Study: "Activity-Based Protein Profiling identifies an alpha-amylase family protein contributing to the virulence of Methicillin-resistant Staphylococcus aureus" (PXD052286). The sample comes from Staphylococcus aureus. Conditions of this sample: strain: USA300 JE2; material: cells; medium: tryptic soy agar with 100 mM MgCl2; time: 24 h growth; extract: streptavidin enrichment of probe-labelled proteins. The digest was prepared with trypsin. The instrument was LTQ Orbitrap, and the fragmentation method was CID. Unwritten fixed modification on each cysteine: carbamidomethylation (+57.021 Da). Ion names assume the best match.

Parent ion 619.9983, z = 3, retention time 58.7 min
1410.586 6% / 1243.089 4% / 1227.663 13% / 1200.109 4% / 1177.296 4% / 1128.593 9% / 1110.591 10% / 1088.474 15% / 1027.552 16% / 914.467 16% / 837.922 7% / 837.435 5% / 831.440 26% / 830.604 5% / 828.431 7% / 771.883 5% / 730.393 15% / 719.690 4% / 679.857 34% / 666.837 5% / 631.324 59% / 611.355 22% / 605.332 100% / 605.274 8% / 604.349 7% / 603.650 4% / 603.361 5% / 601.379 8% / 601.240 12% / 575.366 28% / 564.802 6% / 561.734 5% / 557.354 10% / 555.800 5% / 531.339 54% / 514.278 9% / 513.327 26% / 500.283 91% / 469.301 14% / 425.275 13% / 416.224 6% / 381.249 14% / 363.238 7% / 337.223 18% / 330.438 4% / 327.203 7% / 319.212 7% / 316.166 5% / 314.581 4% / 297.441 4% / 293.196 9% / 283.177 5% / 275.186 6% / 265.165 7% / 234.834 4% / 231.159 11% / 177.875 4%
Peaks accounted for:
500.283,y4
631.324,y5
316.166,y5 2+
730.393,y6
831.440,y7
416.224,y7 2+
666.837,y11 2+
837.435,y14 2+
914.467,b8
1027.552,b9
1128.593,b10
1227.663,b11
771.883,y13-H2O 2+
828.431,y14-H2O 2+
1110.591,b10-H2O
Proposed peptide: ALLDLCDLITVMPVER (probable)
Calculated mass: 1856.9740 Da
Matched intensity: 35%
Backbone bonds with an ion: 7 of 15
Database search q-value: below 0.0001
Protein: Uncharacterized protein SAV1409 (SAV1409, Q99U78)
Protein positions: 221-236
Order not shown by the fragments: A1-L2, L3-L5, C6-L8, P13-R16